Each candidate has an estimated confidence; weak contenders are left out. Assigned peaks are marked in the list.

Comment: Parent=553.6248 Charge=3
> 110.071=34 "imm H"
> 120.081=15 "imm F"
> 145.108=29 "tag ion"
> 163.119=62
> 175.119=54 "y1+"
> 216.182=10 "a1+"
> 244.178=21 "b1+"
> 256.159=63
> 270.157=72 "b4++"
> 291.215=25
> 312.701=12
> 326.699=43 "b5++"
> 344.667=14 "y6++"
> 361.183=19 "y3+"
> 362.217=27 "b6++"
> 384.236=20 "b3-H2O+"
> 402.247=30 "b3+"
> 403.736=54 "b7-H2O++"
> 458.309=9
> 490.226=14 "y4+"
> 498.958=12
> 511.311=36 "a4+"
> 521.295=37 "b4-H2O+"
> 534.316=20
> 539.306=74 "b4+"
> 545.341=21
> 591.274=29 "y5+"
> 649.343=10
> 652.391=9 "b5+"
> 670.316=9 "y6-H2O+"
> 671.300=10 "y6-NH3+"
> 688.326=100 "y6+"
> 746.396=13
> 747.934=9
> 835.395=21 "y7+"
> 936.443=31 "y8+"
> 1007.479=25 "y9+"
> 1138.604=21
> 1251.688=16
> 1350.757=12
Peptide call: (+144.10)-VASHLATFPTEADR (99%)
Modifications: an iTRAQ 4-plex tag on the N-terminus
Chemical formula: C70[13C]3H115N20[15N]O23
Monoisotopic mass: 1657.8546 Da
Precursor error: -1.2 ppm
Intensity explained: 73%
From protein: Cilia- and flagella-associated protein 77 (Cfap77, A0A087WRI3)
Protein positions: 244-257
Protein's organism: Mus musculus
Neutral mass: 1657.853 Da
Order not fixed by the main ion series: A2-S3, A12-D13

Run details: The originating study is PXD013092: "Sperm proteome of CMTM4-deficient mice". Sampled organism(s): Mus musculus. Conditions of this sample: material: sperm; itraq mix: Cmtm4 knockout and wild type. Digestion was done with trypsin. For these measurements the instrument was Q Exactive.